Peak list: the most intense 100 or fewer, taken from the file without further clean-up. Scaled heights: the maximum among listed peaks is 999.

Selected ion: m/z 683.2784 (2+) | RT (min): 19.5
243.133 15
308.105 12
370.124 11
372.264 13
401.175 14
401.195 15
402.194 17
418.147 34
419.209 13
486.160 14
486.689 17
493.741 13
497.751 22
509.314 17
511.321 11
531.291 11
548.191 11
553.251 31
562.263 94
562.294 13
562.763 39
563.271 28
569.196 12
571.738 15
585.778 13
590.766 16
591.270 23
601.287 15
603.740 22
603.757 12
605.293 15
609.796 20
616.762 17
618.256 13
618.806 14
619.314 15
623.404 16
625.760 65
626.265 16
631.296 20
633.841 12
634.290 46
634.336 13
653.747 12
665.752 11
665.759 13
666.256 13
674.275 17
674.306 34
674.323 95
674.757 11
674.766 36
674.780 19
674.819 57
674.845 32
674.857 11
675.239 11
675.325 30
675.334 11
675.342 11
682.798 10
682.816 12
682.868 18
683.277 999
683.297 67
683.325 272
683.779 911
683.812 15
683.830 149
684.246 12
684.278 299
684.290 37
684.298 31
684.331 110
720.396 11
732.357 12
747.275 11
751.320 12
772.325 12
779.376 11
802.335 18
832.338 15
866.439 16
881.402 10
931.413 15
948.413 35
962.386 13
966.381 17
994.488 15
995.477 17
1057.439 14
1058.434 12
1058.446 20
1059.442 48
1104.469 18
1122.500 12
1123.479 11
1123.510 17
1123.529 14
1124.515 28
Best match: DREAFEAEY(ph)R, probability 0.99
Molecular formula: C55H81N16O23P
Intensity explained: 47%
Bond coverage: 4 of 9
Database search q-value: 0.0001
Protein match: Serine/threonine-protein kinase pim-2 (PIM2, Q9P1W9)
Annotated peaks:
m/z 418.147: y2 +Y(ph)R
m/z 747.275: y5 +EAE
m/z 625.760: y9^2
m/z 401.175: b3 +DRE
m/z 948.413: b8
m/z 616.762: y9-18^2
m/z 802.335: b7-17
m/z 634.290: prec-98^2
m/z 674.275: prec-18^2
m/z 674.766: prec-17^2
m/z 683.277: prec^2
m/z 626.265: y9^2 M+1
m/z 683.779: prec^2 M+1

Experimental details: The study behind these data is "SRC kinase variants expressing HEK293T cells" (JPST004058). The analysed material came from Homo sapiens. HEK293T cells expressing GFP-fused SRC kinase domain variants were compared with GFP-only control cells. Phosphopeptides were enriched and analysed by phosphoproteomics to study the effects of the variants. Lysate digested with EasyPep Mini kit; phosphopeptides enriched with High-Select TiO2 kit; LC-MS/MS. Sample details: strain: HEK293T; material: cell lysate; extract: TiO2 phosphopeptide enrichment. Digested with trypsin.